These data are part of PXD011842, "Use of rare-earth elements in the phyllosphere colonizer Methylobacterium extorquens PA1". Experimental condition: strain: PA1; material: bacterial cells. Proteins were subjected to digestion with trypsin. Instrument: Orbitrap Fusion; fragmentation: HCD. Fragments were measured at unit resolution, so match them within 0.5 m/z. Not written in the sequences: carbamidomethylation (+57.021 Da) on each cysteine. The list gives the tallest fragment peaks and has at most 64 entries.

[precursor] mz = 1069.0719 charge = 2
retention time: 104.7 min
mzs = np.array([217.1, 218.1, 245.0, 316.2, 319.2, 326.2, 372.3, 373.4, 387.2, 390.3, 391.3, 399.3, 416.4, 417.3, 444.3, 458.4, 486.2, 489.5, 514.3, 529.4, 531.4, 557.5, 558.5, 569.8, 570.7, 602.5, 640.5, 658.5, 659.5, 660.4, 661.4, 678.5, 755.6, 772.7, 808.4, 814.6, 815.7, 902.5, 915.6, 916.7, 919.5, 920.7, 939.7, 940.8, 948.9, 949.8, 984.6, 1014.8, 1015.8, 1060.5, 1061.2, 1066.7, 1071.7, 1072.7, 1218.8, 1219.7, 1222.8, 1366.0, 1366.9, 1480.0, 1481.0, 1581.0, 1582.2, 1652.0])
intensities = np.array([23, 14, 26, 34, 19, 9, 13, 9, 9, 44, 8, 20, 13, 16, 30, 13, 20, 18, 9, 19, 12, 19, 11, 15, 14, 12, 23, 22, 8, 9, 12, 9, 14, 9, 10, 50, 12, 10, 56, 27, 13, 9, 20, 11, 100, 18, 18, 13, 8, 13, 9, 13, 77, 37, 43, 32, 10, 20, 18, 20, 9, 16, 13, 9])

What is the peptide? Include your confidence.
LGAPFATNFFGVTPDLVATAK (confidence 99%)

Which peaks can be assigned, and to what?
319.2,y3
372.3,y4-H2O
390.3,y4
391.3,y4 isotope
458.4,a5
489.5,y5
529.4,a6
557.5,b6
602.5,y6
640.5,b7-H2O
658.5,b7
659.5,b7 isotope
755.6,b8-NH3
814.6,y8
815.7,y8 isotope
902.5,b9-NH3
915.6,y9
916.7,y9 isotope
919.5,b9
920.7,b9 isotope
939.7,y18-H2O 2+
948.9,y18 2+
1014.8,y10
1015.8,y10 isotope
1060.5,p-H2O 2+
1066.7,b10
1071.7,y11
1072.7,y11 isotope
1218.8,y12
1219.7,y12 isotope
1222.8,b12
1366.0,y13
1366.9,y13 isotope
1480.0,y14
1481.0,y14 isotope
1581.0,y15
1582.2,y15 isotope
1652.0,y16

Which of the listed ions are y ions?
y3, y4, y5, y6, y8, y9, y10, y11, y12, y13, y14, y15, y16 and y18.